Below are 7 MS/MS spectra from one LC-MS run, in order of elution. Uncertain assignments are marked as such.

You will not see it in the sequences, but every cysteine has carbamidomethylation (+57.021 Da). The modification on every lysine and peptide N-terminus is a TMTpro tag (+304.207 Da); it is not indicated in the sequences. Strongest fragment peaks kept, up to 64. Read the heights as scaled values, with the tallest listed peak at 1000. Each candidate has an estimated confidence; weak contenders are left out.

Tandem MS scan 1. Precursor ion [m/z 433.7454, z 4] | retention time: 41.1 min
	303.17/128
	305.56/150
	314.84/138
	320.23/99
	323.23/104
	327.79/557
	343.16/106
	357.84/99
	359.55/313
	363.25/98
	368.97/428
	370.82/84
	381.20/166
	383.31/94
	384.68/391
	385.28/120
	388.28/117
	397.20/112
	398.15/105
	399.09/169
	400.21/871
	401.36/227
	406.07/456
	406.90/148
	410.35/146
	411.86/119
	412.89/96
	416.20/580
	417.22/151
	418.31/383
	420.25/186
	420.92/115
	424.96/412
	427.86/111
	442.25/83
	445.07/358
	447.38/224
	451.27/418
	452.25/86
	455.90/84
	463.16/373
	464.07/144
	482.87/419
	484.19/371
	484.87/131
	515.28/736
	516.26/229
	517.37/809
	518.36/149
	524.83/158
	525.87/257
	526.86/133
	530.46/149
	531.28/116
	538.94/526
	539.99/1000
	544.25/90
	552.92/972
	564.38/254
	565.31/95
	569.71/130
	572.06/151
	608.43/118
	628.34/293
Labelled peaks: 343.16 [y3 +PAR]; 400.21 [y4 +G]; 515.28 [y5 +N[Deamidated]]; 628.34 [y6 +L]; 411.86 [y8^2 +GH]; 447.38 [y9^2 +A]; 482.87 [y10^2 +A]; 539.99 [y11^2 +N]; 608.43 [y12^2 +H]; 418.31 [b1 +L]; 517.37 [b2 +V]; 327.79 [b3^2 +H]; 552.92 [b8^2]; 383.31 [y7^2 or y4-NH3]; 401.36 [y4 M+1]; 516.26 [y5 M+1]; 518.36 [b2 M+1]
Suggested sequence: LVHNAAGHLN[Deamidated]GPAR
Conf.: 98%
Other candidates: -

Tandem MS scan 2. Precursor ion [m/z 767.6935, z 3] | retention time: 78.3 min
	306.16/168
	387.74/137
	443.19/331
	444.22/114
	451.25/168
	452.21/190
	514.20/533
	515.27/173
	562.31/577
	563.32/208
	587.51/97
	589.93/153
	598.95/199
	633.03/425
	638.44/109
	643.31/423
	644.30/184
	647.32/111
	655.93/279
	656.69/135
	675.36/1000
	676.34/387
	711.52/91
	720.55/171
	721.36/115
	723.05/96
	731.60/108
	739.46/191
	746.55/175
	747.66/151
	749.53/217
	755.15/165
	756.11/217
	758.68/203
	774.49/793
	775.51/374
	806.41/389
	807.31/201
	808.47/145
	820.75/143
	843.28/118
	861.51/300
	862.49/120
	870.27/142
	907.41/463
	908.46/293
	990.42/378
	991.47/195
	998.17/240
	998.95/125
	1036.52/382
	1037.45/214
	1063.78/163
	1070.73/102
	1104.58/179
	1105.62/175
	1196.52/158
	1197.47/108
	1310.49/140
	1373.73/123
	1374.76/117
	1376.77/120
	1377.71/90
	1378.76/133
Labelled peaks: 306.16 [y2 +MR]; 443.19 [y3 +H]; 514.20 [y4 +A]; 643.31 [y5 +E]; 806.41 [y6 +Y]; 907.41 [y7 +T]; 1036.52 [y8 +E]; 1196.52 [y9 +C]; 598.95 [y9^2]; 1310.49 [y10 +N]; 655.93 [y10^2]; 720.55 [y11^2 +E]; 562.31 [b3 +AAD]; 675.36 [b4 +L]; 774.49 [b5 +V]; 861.51 [b6 +S]; 990.42 [b7 +E]; 1104.58 [b8 +N]; 633.03 [b9^2 +C]; 998.17 [b15^2]; 1063.78 [b16^2 +M]; 589.93 [y9-H2O^2]; 444.22 [y3 M+1]; 515.27 [y4 M+1]; 563.32 [b3 M+1]; 644.30 [y5 M+1]; 676.34 [b4 M+1]; 775.51 [b5 M+1]; 807.31 [y6 M+1]; 862.49 [b6 M+1]; 908.46 [y7 M+1]; 991.47 [b7 M+1]; 1037.45 [y8 M+1]; 1197.47 [y9 M+1]
Suggested sequence: AADLVSENCETYEAHMR as its M+1 isotope
Conf.: 99%
Other candidates: -

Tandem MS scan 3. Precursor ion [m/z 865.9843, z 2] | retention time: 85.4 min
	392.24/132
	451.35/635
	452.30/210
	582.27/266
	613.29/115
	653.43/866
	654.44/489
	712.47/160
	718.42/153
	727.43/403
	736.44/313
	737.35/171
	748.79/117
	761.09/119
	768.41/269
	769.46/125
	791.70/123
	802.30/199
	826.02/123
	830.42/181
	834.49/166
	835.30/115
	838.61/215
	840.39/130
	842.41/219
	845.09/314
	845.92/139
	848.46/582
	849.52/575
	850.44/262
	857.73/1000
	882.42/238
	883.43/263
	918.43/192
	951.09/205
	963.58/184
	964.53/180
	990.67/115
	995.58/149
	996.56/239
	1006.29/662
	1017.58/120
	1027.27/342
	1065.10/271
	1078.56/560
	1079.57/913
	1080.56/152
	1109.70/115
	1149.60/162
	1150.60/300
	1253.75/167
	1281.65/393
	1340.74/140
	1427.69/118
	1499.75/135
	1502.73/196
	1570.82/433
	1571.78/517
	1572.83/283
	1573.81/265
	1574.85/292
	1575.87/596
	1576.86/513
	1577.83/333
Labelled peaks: 582.27 [y2 +MK]; 653.43 [y3 +A]; 768.41 [y4 +N[Deamidated]]; 882.42 [y5 +N]; 995.58 [y6 +L]; 392.24 [b1 +S]; 736.44 [b5]; 963.58 [b7 +LN]; 1078.56 [b8 +N[Deamidated]]; 1149.60 [b9 +A]; 718.42 [b5-H2O]; 451.35 [y1 or a2]; 654.44 [y3 M+1]; 737.35 [b5 M+1]; 769.46 [y4 M+1]
Suggested sequence: SSGSLLNN[Deamidated]AMK
Conf.: 98%
Other candidates: -

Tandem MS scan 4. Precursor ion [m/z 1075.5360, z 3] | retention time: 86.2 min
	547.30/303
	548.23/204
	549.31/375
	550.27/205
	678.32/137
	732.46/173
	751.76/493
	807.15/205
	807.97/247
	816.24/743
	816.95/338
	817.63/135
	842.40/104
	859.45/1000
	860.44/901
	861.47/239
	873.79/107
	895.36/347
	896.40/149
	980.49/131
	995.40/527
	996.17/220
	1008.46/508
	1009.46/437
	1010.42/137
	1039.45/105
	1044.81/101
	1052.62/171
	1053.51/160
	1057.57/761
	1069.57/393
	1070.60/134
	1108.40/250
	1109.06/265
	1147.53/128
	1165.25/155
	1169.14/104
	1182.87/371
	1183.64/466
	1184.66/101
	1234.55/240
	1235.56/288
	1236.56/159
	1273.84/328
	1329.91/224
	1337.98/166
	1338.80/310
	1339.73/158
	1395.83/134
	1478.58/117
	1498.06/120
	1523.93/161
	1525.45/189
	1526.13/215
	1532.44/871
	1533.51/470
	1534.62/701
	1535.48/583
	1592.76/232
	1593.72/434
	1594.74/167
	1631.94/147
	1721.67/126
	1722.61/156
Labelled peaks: 1631.94 [y11]; 816.24 [y11^2]; 873.79 [y12^2 +D]; 995.40 [y15^2 +GGE]; 1109.06 [y17^2 +PE]; 1165.25 [y18^2 +L]; 1273.84 [y20^2 +GC]; 1395.83 [y22^2 +DE]; 549.31 [b2 +ED]; 678.32 [b3 +E]; 895.36 [b5 +GC]; 1008.46 [b6 +L]; 1234.55 [b8 +PE]; 1592.76 [b12]; 1721.67 [b13 +E]; 1182.87 [b16^2 +KPL]; 1525.45 [b22^2]; 842.40 [y7-H2O]; 1052.62 [y9-H2O]; 980.49 [a6]; 1069.57 [precursor-H2O^3]; 896.40 [b5 M+1]; 1722.61 [b13 M+1]
Suggested sequence: EDEGCLPEGGEDEKPLPSQPFQ[Deamidated]R as its M+1 isotope
Conf.: 35%
Other candidates: EDEGCLPEGGEDEKPLPSQPFQR as its M+2 isotope [30%]; EDEGCLPEGGEDEKPLPSQ[Deamidated]PFQR as its M+1 isotope [25%]
The extra dalton could be deamidation or an isotope peak.

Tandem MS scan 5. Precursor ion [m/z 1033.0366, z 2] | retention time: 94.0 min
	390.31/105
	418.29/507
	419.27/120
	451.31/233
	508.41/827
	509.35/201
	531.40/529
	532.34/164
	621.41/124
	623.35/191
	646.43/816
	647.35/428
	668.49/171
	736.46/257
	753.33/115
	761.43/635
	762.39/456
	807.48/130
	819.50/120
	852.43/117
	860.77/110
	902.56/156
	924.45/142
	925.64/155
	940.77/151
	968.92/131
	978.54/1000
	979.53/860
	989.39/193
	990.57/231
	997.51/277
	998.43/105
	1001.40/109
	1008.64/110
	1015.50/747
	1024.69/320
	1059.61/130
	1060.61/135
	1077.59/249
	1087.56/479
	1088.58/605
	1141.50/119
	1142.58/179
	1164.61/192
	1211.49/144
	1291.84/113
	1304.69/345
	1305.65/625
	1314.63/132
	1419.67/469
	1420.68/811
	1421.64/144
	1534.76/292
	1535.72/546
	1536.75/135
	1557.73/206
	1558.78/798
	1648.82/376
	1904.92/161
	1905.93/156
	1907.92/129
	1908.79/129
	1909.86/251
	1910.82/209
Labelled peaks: 451.31 [y1 +K]; 508.41 [y2 +G]; 623.35 [y3 +D]; 978.54 [y6 +PEE]; 1141.50 [y7 +Y]; 1304.69 [y8 +Y]; 1419.67 [y9 +D]; 1534.76 [y10 +N[Deamidated]]; 418.29 [b1 +I]; 531.40 [b2 +I]; 646.43 [b3 +N[Deamidated]]; 761.43 [b4 +D]; 924.45 [b5 +Y]; 1087.56 [b6 +Y]; 1557.73 [b10]; 390.31 [a1]; 1059.61 [a6]; 419.27 [b1 M+1]; 509.35 [y2 M+1]; 532.34 [b2 M+1]; 647.35 [b3 M+1]
Suggested sequence: IIN[Deamidated]DYYPEEDGK
Conf.: 99%
Other candidates: -

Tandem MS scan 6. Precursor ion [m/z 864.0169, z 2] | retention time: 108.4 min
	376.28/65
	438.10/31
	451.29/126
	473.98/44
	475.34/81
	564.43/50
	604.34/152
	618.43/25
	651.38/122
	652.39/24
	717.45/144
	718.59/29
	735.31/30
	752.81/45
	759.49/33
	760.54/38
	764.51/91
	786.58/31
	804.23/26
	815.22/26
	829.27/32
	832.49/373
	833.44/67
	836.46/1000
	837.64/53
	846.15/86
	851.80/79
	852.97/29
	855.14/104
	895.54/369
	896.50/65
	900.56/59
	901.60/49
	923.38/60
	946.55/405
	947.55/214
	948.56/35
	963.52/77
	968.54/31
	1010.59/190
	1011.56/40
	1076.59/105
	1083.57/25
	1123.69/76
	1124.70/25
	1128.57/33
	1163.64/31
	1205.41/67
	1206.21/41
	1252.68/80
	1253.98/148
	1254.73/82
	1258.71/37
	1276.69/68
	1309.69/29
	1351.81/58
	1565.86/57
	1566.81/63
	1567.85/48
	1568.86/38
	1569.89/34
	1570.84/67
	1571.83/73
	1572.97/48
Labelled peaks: 451.29 [y1 +K]; 564.43 [y2 +L]; 651.38 [y3 +S]; 764.51 [y4 +I]; 895.54 [y5 +M]; 1010.59 [y6 +N[Deamidated]]; 1123.69 [y7 +L]; 1252.68 [y8 +E]; 1351.81 [y9 +V]; 376.28 [b1 +A]; 475.34 [b2 +V]; 604.34 [b3 +E]; 717.45 [b4 +L]; 832.49 [b5 +N[Deamidated]]; 963.52 [b6 +M]; 1076.59 [b7 +I]; 1163.64 [b8 +S]; 1276.69 [b9 +L]; 946.55 [b6-NH3]; 1258.71 [b9-H2O]; 855.14 [precursor-H2O^2]; 652.39 [y3 M+1]; 718.59 [b4 M+1]; 833.44 [b5 M+1]; 896.50 [y5 M+1]; 947.55 [b6-NH3 M+1]; 1011.56 [y6 M+1]; 1124.70 [y7 M+1]
Suggested sequence: AVELN[Deamidated]MISLK
Conf.: 99%
Other candidates: -

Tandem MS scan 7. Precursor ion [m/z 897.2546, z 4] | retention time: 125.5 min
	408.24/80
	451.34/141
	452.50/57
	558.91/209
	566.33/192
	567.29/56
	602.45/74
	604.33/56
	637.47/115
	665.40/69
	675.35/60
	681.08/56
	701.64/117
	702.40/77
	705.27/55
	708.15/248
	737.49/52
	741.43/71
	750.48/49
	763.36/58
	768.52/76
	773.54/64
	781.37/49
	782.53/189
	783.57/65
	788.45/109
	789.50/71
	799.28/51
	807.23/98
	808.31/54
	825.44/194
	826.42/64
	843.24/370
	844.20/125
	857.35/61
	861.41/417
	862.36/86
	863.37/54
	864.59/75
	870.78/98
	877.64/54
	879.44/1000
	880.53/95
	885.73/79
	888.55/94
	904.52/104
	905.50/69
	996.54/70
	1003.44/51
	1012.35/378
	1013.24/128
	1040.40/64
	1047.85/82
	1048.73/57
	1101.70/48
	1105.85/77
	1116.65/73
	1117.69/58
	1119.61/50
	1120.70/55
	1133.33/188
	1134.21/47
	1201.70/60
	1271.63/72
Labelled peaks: 451.34 [y1 +K]; 566.33 [y2 +D]; 665.40 [y3 +V]; 904.52 [y6 +PAA]; 1201.70 [y9 +PSL]; 843.24 [y14^2]; 1012.35 [y17^2 +PLQ]; 604.33 [b3 +N[Deamidated]AI]; 675.35 [b4 +A]; 788.45 [b5 +I]; 1116.65 [b8 +TNI]; 558.91 [b8^2]; 782.53 [b13^2]; 1047.85 [y18^2 or b18-H2O^2]; 452.50 [y1 M+1]; 567.29 [y2 M+1]; 905.50 [y6 M+1]; 1117.69 [b8 M+1]
Suggested sequence: N[Deamidated]AIAITNISSSDAPLQPLVSSPSLPAAVDK
Conf.: 90%
Other candidates: NAIAITN[Deamidated]ISSSDAPLQPLVSSPSLPAAVDK [5%]
The site of the modification is ambiguous.

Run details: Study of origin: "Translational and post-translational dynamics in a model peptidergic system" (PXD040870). The sample material stems from Rattus norvegicus. Proteome and phosphoproteome of rat supraoptic nucleus (neuronal cell bodies) and neurointermediate lobe (axonal terminals) were compared between control rats and rats water-deprived for 48 hours. Samples were TMTpro 16-plex labelled, pooled and fractionated by high pH reversed-phase chromatography before LC-MS/MS. The sample: strain: Sprague Dawley; material: supraoptic nucleus (neuronal cell bodies); group: treatments mixed within TMT plex: control and 48 h water deprivation; fraction: 12. enzyme=trypsin. The mass spectrometer used was Orbitrap Fusion Lumos, with CID as the fragmentation method. The fragment scans are low resolution (about ±0.5 m/z).